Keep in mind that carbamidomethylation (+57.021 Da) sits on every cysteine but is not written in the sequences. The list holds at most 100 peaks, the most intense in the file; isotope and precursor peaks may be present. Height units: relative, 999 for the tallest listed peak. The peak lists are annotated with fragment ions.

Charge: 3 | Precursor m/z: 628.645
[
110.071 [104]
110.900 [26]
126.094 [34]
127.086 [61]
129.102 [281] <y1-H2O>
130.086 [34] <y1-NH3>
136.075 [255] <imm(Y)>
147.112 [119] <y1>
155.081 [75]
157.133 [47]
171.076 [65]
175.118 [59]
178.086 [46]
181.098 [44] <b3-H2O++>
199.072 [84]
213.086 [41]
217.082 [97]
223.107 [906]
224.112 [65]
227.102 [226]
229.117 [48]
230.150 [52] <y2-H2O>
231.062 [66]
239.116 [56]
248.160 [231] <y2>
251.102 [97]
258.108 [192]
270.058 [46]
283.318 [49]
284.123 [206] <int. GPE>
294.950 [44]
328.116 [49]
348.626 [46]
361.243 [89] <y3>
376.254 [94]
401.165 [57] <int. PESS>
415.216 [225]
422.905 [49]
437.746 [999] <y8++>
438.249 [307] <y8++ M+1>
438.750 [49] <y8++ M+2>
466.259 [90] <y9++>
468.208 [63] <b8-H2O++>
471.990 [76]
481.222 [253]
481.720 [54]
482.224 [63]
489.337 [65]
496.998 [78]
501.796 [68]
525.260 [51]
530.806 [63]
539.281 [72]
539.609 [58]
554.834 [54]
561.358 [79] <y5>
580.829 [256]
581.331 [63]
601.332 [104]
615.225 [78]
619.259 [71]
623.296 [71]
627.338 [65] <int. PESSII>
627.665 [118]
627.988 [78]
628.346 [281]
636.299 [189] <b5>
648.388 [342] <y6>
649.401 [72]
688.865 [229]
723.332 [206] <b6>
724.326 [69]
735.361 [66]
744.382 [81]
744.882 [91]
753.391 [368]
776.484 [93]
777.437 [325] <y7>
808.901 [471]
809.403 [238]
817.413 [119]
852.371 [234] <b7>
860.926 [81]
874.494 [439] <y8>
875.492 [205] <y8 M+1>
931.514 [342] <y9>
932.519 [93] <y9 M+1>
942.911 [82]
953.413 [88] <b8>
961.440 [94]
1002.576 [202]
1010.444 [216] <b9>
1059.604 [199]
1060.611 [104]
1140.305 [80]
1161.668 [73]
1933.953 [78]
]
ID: KSYQESETGPESSIITK
Est. probability: 99%
Close rivals: none in contention
PTMs: none | Chemical formula: C80H130N20O32 | Explained intensity: 42% | Species: Homo sapiens | Neutral mass: 1882.913 Da | Residues the ladder does not order: K1-E5, S13-I14

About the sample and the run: The sample originates from Homo sapiens. Spectra were acquired by HCD fragmentation.